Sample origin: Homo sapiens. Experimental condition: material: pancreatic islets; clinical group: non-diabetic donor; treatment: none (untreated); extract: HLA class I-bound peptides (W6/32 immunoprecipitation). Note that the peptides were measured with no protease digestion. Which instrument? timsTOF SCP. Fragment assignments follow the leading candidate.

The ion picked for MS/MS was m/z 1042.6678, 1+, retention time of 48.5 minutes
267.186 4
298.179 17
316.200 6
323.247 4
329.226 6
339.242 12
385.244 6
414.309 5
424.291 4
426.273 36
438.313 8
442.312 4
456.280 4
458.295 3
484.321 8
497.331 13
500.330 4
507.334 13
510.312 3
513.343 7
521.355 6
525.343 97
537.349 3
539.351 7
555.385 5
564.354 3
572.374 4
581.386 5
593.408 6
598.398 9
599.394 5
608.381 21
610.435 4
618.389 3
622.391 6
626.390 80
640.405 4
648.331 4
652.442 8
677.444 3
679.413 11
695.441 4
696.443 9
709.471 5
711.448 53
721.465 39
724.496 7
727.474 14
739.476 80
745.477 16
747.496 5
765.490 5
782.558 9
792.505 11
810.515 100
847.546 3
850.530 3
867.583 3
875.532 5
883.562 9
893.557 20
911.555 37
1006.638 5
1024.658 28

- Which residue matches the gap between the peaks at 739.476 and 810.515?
  It works out to 71.039, which fits alanine (A) (residue mass 71.037).

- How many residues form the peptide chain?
  The peptide has 10 residues.

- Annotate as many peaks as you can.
  y7 745.477, b3 298.179, b4 426.273, b5 525.343, b6 626.390, b7 739.476, b8 810.515, b9 911.555, y7-H2O 727.474, b5-H2O 507.334, b6-H2O 608.381, b7-H2O 721.465, b8-H2O 792.505, b9-H2O 893.557, a6 598.398, a9 883.562, p-H2O 1024.658, KVT internal 329.226, PIK internal 339.242, VTLA internal 385.244, PIKV internal 438.313, IKVT internal 442.312, PIKVT internal 539.351, PIKVTL internal 652.442, a6+i 599.394

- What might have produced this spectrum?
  {"SPIKVTLATL": 0.99}

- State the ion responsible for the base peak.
  The ion b8 gives the peak at m/z 810.515; it corresponds to the first 8 residues (SPIKVTLA), charge 1+.

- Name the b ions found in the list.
  b3, b4, b5, b6, b7, b8 and b9.